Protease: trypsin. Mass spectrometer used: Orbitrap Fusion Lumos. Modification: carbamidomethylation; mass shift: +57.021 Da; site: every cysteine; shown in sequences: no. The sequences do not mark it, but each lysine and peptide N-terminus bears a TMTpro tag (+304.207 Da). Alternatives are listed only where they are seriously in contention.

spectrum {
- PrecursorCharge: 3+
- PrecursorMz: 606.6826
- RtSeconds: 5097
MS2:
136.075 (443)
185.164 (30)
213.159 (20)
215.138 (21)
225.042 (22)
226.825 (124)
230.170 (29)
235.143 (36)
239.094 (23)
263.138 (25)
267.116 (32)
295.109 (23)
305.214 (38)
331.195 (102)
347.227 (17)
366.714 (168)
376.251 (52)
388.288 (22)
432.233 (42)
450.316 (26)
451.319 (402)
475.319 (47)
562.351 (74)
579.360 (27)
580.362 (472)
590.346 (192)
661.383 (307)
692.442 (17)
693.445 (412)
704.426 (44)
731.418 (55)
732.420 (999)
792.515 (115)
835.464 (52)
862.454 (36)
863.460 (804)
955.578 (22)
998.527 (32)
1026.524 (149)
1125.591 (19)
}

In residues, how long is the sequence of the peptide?
It has 11 residues.

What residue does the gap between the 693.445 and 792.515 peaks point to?
Difference 99.070, in line with valine (V) (residue mass 99.068).

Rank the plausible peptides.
{"AVDAAMYVLEK": 0.99}

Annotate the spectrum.
Imm-Y at 136.075; internal VL-CO at 185.164; internal VL at 213.159; internal YV-CO at 235.143; internal YV at 263.138; internal MY-CO at 267.116; internal MY at 295.109; intact tag at 305.214; y3++ at 347.227; b1 at 376.251; y1 at 451.319; b2 at 475.319; a3 at 562.351; y2 at 580.362; b3 at 590.346; b4 at 661.383; y3 at 693.445; a5 at 704.426; b5 at 732.420; y4 at 792.515; a6 at 835.464; b6 at 863.460; y5 at 955.578; a7 at 998.527; b7 at 1026.524; b8 at 1125.591

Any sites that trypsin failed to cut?
No site was missed.

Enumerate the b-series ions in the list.
b1, b2, b3, b4, b5, b6, b7 and b8.